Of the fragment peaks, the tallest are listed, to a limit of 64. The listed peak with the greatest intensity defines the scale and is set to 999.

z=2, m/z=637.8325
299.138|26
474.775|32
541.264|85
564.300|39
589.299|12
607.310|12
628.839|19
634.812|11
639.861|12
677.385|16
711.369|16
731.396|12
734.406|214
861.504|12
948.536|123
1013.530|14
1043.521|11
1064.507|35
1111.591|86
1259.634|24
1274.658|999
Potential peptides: {"YYK(+86.04)GLGTSTAK": "90%"}
Modified residues: hydroxyisobutyrylation on K3
Calculated monoisotopic mass: 1273.6554 Da
Precursor mass error: -3.9 ppm
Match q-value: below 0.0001
Protein's organism: Mus musculus
Observed mass: 1273.650 Da
Residues whose order the peaks leave open: G6-K11
Interpreted peaks:
| m/z | ion |
|---|---|
| 299.138 | a2+ |
| 474.775 | y9++ |
| 541.264 | b3+ |
| 564.300 | y6+ |
| 628.839 | p-H2O++ |
| 677.385 | y7+ |
| 711.369 | b5+ |
| 734.406 | y8+ |
| 948.536 | y9+ |
| 1111.591 | y10+ |
| 1274.658 | p+ |

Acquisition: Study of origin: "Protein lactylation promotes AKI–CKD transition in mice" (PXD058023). The sample was prepared from Mus musculus. Sample conditions: material: kidney. The peptides come from proteins digested with trypsin. MS instrument: timsTOF Pro. Processing: isotope clusters collapsed and converted to charge 1; other peaks left as measured.